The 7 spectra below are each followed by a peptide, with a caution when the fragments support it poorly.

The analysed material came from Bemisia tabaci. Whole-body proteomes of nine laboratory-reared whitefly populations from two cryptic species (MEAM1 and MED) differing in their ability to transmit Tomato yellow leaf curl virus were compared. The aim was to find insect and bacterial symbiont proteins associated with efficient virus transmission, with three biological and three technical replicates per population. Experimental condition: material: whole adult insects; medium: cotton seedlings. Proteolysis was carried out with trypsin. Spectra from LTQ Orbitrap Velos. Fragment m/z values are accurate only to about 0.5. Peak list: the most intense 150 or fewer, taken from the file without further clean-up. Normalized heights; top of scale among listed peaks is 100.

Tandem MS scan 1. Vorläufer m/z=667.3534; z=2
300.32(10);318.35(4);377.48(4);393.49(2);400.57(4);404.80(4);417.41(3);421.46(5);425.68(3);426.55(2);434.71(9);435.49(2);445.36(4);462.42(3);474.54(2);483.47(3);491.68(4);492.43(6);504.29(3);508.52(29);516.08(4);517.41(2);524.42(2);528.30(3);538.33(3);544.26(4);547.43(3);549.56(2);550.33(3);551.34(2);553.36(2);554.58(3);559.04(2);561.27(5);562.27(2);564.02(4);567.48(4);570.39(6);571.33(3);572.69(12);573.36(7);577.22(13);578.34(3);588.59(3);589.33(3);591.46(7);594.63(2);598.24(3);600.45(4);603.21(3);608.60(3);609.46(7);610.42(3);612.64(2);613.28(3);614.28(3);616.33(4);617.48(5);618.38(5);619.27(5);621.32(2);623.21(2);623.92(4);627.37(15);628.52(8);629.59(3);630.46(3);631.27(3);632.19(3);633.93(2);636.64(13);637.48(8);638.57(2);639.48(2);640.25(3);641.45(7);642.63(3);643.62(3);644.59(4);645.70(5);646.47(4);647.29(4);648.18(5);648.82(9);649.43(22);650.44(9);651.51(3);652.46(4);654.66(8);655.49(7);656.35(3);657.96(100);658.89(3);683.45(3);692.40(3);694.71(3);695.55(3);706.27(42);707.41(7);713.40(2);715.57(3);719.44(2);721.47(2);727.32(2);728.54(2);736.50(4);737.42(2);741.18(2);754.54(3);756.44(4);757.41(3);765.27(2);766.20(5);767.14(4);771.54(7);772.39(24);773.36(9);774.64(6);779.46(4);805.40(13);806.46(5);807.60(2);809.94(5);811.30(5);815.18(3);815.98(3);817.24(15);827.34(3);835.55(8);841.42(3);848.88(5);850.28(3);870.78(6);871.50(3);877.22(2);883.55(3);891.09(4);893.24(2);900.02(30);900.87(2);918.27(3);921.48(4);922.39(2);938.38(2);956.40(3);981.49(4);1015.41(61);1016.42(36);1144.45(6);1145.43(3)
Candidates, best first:
  STEPLVESLTEK isolated at M+1 [high, 99%]
Ions assigned:
| m/z | ion |
|---|---|
| 657.96 | precursor-H2O(2+) |
| 1015.41 | y9 |
| 706.27 | y6 |
| 1016.42 | y9 M+1 |
| 508.52 | y9(2+) |
| 627.37 | b6 |
| 577.22 | y5 |
| 805.40 | y7 |
| 572.69 | y10(2+) |
| 628.52 | b6 M+1 |
| 707.41 | y6 M+1 |
| 806.46 | y7 M+1 |
| 578.34 | y5 M+1 |
| 956.40 | b9 |
| 938.38 | b9-H2O |

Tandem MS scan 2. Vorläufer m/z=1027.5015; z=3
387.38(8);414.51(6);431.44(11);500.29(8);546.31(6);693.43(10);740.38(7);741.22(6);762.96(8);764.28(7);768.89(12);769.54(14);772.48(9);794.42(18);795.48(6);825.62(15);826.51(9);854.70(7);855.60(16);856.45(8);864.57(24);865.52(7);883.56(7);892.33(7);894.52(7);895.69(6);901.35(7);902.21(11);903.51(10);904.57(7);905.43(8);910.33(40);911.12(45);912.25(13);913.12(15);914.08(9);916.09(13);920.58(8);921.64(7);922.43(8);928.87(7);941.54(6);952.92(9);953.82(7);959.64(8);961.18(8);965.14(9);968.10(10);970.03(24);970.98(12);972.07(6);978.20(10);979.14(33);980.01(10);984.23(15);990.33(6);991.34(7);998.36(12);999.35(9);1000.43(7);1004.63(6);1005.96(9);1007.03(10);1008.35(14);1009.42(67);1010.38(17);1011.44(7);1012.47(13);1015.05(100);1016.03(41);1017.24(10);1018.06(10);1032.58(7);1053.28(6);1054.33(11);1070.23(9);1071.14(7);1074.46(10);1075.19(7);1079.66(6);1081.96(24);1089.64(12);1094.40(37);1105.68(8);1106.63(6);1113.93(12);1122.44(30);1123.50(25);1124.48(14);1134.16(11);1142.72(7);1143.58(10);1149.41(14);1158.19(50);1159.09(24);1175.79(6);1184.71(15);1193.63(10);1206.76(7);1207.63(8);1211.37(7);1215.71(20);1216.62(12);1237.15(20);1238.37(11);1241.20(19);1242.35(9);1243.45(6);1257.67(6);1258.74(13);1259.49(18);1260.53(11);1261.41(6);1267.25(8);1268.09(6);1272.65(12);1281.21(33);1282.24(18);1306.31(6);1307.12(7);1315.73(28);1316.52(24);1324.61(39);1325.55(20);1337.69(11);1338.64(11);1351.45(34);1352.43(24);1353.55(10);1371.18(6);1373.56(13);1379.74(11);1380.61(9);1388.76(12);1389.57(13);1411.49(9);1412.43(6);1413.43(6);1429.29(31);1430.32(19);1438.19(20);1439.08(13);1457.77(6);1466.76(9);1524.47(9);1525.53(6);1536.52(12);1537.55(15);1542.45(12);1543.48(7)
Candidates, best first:
  EGFALMDHDKDGIIGKNDLSQTFDQVGK isolated at M+2 [high, 99%]
Ions assigned:
| m/z | ion |
|---|---|
| 1009.42 | y9 |
| 1158.19 | y21(2+) |
| 910.33 | y17(2+) |
| 1324.61 | b24(2+) |
| 1351.45 | y12 |
| 979.14 | b18(2+) |
| 1281.21 | y23(2+) |
| 1429.29 | b13 or b26-H2O(2+) |
| 1122.44 | y10 |
| 1123.50 | y10 M+1 |
| 1352.43 | y12 M+1 |
| 864.57 | b16(2+) |
| 1215.71 | y22(2+) |
| 794.42 | y7 |
| 1259.49 | b11 |
| 1010.38 | y9 M+1 |
| 1388.76 | b25(2+) |
| 1542.45 | b14 |
| 768.89 | y14(2+) |
| 1536.52 | y14 |
| 1089.64 | y20(2+) |
| 1260.53 | b11 M+1 |
| 1337.69 | y24(2+) |
| 968.10 | y18(2+) |
| 1193.63 | b22(2+) |
| 1411.49 | b13-H2O |
| 1267.25 | b23(2+) |
| 922.43 | y8 |
| 764.28 | b7 |
| 1543.48 | b14 M+1 |
| 991.34 | y9-H2O |
| 795.48 | y7 M+1 |
| 546.31 | y5 |

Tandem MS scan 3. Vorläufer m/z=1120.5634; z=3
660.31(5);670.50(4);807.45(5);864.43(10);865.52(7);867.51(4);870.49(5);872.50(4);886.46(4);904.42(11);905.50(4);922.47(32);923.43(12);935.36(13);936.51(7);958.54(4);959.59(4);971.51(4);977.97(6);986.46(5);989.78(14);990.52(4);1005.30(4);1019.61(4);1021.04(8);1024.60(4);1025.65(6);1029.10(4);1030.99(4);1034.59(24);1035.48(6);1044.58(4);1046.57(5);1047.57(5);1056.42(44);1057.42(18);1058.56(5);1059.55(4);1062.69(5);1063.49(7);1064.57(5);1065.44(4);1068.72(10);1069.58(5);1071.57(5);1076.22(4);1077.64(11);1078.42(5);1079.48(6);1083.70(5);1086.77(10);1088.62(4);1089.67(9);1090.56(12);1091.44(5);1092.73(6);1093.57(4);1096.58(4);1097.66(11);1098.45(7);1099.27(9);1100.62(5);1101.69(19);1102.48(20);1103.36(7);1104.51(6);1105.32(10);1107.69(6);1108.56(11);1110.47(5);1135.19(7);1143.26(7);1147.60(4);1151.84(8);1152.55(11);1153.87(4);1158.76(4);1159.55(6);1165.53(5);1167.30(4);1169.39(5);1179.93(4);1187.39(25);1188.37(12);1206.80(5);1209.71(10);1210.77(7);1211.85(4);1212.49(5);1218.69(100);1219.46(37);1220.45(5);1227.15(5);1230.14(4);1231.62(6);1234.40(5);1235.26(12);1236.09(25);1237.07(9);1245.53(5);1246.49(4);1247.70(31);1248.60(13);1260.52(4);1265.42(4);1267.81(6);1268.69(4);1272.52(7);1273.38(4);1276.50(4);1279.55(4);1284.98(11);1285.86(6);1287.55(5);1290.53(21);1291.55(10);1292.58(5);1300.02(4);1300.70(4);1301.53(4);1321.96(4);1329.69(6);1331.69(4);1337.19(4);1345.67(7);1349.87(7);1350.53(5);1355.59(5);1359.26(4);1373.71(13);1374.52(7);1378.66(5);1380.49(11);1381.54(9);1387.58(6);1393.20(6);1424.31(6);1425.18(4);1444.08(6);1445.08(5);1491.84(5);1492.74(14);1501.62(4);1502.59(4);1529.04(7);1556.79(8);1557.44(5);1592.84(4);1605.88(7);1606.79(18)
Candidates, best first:
  KYPGLTDEDAAVLAAAKMVNAQHHTAMWYR isolated at M+1 [very low, 15%]
  SVAQSTLDQLEEKLEN[Deamidated]GESIMPSAVQDGVQR [very low, 15%]
  SVAQSTLDQLEEKLENGESIMPSAVQDGVQR isolated at M+1 [very low, 5%]
  another sequence or form [medium, 65%]
Ions assigned for the leading candidate:
| m/z | ion |
|---|---|
| 1056.42 | b21-H2O(2+) or b29-H2O(3+) |
| 922.47 | y15(2+) |
| 1101.69 | y8 |
| 1373.71 | b13 |
| 1090.56 | b10 |
| 1077.64 | y29(3+) |
| 904.42 | b8 |
| 1021.04 | b20-H2O(2+) |
| 1374.52 | b13 M+1 |
| 1091.44 | b10 M+1 |
| 905.50 | b8 M+1 |
| 1300.70 | y10 |
| 1301.53 | y10 M+1 |

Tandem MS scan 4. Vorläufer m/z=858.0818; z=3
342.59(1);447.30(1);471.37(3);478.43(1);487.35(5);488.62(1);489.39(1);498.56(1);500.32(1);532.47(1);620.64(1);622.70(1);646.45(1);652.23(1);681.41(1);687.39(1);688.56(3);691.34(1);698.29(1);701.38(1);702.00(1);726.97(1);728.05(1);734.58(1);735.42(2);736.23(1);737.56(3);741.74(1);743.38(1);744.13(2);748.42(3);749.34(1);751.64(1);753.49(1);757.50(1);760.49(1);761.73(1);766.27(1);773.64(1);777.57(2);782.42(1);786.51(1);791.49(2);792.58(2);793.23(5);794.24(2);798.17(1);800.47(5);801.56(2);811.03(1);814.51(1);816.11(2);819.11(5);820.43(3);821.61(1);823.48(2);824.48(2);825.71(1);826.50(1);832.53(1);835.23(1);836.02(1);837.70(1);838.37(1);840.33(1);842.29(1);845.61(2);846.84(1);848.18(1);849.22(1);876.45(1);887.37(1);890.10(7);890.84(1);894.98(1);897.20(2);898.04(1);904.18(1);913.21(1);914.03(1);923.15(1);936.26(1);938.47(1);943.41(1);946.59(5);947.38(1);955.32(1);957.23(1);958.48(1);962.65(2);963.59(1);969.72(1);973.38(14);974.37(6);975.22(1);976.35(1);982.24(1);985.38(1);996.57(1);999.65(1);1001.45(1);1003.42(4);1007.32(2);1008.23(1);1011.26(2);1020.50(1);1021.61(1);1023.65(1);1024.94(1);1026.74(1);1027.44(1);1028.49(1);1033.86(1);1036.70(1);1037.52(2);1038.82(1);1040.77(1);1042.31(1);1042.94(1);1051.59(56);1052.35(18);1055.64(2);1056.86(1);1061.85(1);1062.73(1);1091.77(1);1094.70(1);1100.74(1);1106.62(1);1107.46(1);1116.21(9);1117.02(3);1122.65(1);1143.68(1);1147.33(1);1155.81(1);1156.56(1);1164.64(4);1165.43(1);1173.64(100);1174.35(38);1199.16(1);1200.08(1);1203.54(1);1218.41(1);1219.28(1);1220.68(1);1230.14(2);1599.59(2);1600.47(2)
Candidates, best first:
  LIDEPLLAAYC[Methylthio]VTEPGAGSDVSGVK with a sodium ion in place of a proton (+21.982 Da); the site is not settled [fairly high, 90%]
Ions assigned:
| m/z | ion |
|---|---|
| 1173.64 | y23(2+) |
| 1051.59 | y21(2+) |
| 973.38 | y11 |
| 1116.21 | y22(2+) |
| 890.10 | y18(2+) |
| 974.37 | y11 M+1 |
| 800.47 | b14(2+) |
| 487.35 | y11(2+) |
| 946.59 | y19(2+) |
| 1003.42 | y20(2+) |
| 748.42 | y8 |
| 737.56 | y15(2+) |
| 1599.59 | b14 |
| 1600.47 | b14 M+1 |
| 749.34 | y8 M+1 |

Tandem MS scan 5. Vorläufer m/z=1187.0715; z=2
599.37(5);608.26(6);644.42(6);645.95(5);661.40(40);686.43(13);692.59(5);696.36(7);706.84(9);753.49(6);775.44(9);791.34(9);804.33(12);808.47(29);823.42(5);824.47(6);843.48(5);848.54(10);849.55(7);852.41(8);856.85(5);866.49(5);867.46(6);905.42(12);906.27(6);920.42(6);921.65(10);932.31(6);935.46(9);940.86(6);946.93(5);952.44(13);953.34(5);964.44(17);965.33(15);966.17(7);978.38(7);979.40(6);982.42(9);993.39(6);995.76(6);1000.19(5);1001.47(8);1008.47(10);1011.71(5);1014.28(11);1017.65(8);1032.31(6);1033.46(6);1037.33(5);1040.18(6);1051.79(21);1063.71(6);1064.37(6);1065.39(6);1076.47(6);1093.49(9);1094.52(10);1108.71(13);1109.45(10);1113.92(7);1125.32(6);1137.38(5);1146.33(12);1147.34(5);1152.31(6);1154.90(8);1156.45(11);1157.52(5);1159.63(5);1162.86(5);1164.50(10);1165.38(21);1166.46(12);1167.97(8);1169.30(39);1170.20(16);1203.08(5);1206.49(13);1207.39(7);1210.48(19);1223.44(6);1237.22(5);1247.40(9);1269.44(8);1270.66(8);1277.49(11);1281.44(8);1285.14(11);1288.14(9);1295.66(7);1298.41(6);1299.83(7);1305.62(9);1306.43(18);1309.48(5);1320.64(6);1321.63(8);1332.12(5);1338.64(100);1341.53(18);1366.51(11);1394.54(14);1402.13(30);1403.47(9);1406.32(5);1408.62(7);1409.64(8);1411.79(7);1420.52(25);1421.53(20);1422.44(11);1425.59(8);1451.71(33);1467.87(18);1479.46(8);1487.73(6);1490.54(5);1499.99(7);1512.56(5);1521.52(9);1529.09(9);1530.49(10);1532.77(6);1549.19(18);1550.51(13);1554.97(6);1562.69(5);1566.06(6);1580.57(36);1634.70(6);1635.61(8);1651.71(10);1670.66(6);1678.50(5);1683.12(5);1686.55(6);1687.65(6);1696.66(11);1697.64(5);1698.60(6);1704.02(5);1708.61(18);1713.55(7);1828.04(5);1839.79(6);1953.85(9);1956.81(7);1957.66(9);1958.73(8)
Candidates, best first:
  RVFGPEYDELVDEFMEAVVK isolated at M+1 [high, 99%]
Ions assigned:
| m/z | ion |
|---|---|
| 1420.52 | b12 |
| 1421.53 | b12 M+1 |
| 964.44 | b8 |
| 1206.49 | b10 |
| 1108.71 | y19(2+) |
| 686.43 | b6 |
| 952.44 | y8 |
| 1696.66 | b14 |
| 1957.66 | b16 M+1 |
| 1403.47 | b12-NH3 |
| 1305.62 | b11 |
| 935.46 | y8-NH3 |
| 1093.49 | b9 |
| 775.44 | b13(2+) |
| 1956.81 | b16 |
| 1408.62 | y12 |
| 1207.39 | b10 M+1 |
| 1076.47 | b9-NH3 |
| 1065.39 | a9 |
| 823.42 | y7 |
| 1697.64 | b14 M+1 |
| 953.34 | y8 M+1 |

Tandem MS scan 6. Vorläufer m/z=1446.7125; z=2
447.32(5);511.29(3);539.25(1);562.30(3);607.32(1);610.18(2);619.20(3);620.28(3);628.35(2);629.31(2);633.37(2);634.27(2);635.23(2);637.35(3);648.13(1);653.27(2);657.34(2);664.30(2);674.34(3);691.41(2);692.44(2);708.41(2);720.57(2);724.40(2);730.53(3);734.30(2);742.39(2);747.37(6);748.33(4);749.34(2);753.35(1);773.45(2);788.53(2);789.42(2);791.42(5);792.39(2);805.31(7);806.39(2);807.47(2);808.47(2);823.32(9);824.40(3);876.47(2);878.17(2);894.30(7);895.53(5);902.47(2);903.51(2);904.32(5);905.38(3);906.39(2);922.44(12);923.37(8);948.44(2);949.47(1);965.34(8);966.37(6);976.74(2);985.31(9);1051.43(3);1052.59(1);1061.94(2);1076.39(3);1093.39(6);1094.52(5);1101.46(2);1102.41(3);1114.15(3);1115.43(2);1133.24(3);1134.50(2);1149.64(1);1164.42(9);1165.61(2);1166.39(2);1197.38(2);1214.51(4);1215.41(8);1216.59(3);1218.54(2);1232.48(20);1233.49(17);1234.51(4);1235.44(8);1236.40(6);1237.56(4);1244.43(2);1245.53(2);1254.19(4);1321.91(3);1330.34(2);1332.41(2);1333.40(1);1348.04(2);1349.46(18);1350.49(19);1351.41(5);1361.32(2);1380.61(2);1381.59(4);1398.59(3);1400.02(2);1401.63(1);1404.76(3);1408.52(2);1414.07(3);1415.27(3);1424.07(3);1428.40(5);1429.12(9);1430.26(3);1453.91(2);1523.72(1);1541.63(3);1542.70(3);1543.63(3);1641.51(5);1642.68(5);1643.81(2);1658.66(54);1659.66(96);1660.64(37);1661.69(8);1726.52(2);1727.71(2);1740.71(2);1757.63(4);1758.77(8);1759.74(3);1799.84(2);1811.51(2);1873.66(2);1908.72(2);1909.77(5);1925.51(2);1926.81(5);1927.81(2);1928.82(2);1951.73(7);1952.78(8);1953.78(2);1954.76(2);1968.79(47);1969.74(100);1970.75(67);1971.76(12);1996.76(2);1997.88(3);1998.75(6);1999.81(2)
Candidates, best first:
  VAVDATAYMPNVPLVN[Deamidated]AAQAFNADANSR isolated at M+1 [medium, 75%]
  VAVDATAYMPN[Deamidated]VPLVNAAQAFNADANSR isolated at M+1 [very low, 10%]
Ions assigned for the leading candidate:
| m/z | ion |
|---|---|
| 1969.74 | y19 |
| 1659.66 | y16 |
| 1970.75 | y19 M+1 |
| 1660.64 | y16 M+1 |
| 1232.48 | b12 |
| 1350.49 | y13 |
| 1233.49 | b12 M+1 |
| 922.44 | b9 |
| 1164.42 | y11 |
| 985.31 | y19(2+) |
| 1235.44 | y12 |
| 1215.41 | b12-NH3 |
| 965.34 | y9 |
| 1758.77 | y17 |
| 923.37 | b9 M+1 |
| 1093.39 | y10 |
| 1236.40 | y12 M+1 |
| 747.37 | y7 |
| 966.37 | y9 M+1 |
| 1909.77 | b19-NH3 |
| 1926.81 | b19 |
| 1351.41 | y13 M+1 |
| 1094.52 | y10 M+1 |
| 791.42 | b8 |
| 904.32 | b9-H2O |
| 1214.51 | b12-H2O |
| 1997.88 | b20 |
| 905.38 | b9-H2O M+1 |
| 562.30 | y5 |
| 1759.74 | y17 M+1 |
| 1216.59 | b12-NH3 M+1 |
| 1541.63 | b15 |
| 1542.70 | b15 M+1 |
| 1076.39 | y10-NH3 |
| 792.39 | b8 M+1 |
| 1165.61 | y11 M+1 |
| 1927.81 | b19 M+1 |
| 1115.43 | b11-H2O |

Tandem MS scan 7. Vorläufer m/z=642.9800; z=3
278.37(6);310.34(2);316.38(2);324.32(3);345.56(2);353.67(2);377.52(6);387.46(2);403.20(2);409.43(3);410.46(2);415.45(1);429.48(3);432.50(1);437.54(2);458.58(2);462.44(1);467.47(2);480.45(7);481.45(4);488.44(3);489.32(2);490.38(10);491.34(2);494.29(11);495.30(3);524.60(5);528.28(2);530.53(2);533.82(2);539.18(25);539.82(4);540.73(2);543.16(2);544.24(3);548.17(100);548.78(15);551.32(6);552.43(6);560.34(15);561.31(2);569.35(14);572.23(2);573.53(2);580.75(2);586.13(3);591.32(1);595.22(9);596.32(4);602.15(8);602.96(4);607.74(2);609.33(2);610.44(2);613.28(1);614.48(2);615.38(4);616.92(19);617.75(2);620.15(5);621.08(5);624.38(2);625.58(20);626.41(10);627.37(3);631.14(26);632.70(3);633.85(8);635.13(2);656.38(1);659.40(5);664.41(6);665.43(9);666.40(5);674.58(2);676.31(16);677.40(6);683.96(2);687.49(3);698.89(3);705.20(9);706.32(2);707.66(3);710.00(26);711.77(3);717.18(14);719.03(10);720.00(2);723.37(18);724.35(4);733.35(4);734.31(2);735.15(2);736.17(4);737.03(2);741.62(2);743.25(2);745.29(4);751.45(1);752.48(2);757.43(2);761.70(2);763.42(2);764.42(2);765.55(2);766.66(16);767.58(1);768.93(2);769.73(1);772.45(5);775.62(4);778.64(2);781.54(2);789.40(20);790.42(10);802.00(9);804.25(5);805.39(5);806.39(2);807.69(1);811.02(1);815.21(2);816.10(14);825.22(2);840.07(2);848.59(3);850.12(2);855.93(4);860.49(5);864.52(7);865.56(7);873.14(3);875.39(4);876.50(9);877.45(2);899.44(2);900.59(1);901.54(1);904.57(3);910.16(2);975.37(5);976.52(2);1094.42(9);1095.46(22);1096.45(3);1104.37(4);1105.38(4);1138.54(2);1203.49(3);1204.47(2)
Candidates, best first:
  YNVLWIADEVQTGLC[Methylthio]R isolated at M+1 [high, 99%]
Ions assigned:
| m/z | ion |
|---|---|
| 710.00 | y12-H2O(2+) |
| 789.40 | b6 |
| 616.92 | y11-H2O(2+) |
| 723.37 | y6 |
| 676.31 | b5 |
| 560.34 | y10-H2O(2+) |
| 569.35 | y10(2+) |
| 816.10 | y14-H2O(2+) |
| 717.18 | b12(2+) |
| 494.29 | y4 |
| 719.03 | y12(2+) |
| 790.42 | b6 M+1 |
| 490.38 | b4 |
| 802.00 | b14(2+) |
| 595.22 | y5 |
| 876.50 | b15(2+) |
| 602.15 | b10(2+) |
| 677.40 | b5 M+1 |
| 805.39 | y7-NH3 |
| 772.45 | b6-NH3 |
| 860.49 | b7 |
| 724.35 | y6 M+1 |
| 596.32 | y5 M+1 |
| 495.30 | y4 M+1 |
| 533.82 | y9(2+) |
| 806.39 | y7-NH3 M+1 |
| 491.34 | b4 M+1 |